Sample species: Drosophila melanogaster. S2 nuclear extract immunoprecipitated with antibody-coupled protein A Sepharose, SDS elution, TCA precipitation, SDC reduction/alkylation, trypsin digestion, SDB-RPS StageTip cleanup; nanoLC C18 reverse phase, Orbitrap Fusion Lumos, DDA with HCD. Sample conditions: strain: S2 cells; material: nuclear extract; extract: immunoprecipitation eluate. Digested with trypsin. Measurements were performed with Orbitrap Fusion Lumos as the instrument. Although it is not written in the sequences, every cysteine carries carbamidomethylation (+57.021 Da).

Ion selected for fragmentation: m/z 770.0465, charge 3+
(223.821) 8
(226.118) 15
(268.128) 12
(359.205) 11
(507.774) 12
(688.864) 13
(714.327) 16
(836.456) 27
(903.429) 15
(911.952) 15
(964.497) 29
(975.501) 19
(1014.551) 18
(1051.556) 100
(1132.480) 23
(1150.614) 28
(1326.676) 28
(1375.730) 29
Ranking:
1) SNPTSPTTM[Oxidation]PQVSGAGQSYILR 60%
2) none of these 40%
Observed mass: 2307.118 Da
Peaks accounted for:
mz,ion
836.456,y7
1051.556,y10
1150.614,y11
1375.730,y13
226.118,PQ internal